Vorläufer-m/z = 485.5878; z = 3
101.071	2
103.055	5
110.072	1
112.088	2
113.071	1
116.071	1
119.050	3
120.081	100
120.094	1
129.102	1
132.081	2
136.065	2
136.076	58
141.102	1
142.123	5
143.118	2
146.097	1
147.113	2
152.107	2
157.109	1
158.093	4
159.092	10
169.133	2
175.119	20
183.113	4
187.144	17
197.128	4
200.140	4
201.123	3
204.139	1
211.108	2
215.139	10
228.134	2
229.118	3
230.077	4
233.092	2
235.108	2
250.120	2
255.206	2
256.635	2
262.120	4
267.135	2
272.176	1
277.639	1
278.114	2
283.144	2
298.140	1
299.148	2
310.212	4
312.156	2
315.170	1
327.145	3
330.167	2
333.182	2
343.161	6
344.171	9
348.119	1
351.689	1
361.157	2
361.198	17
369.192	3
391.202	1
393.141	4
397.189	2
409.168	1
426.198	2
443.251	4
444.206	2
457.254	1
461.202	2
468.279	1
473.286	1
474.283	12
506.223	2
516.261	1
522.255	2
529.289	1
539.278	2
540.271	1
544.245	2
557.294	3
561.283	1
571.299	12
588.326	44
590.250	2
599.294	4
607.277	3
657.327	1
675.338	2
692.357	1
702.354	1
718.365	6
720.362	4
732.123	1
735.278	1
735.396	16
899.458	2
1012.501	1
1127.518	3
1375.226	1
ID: LTLDNYFNLWR
Estimated probability: 0.99
Modifications: none; Matched intensity: 79%; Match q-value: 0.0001; Observed mass: 1453.742 Da; Order not fixed by the main ion series: L1-T2
Assigned peaks:
  120.081 Imm-F
  136.076 Imm-Y
  588.326 y4+
  175.119 y1+
  187.144 a2+
  361.198 y2+
  735.396 y5+
  474.283 y3+
  571.299 y4-NH3+
  215.139 b2+
  159.092 Imm-W
  344.171 y2-NH3+
  343.161 int. LDN
  718.365 y5-NH3+
  230.077 int. DN
  720.362 b6+
  197.128 b2-H2O+
  393.141 int. DNY
  262.120 int. FN
  158.093 y1-NH3+
  443.251 b4+
  310.212 b3-H2O+
  200.140 int. NL-CO
  557.294 b5+
  229.118 int. LD
  1127.518 y8+
  201.123 int. LD-CO
  112.088 Imm-R-NH3
  228.134 int. NL
  278.114 int. NY
  330.167 int. TLD
  250.120 int. NY-CO
  444.206 int. TLDN
  506.223 int. LDNY
  312.156 int. TLD-H2O
  539.278 b5-H2O+
  561.283 int. FNLW
  157.109 y1-H2O+
  1012.501 y7+
  457.254 y3-NH3+
  692.357 a6+
  540.271 b5-NH3+

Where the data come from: Protease used: trypsin. The fragmentation method was HCD.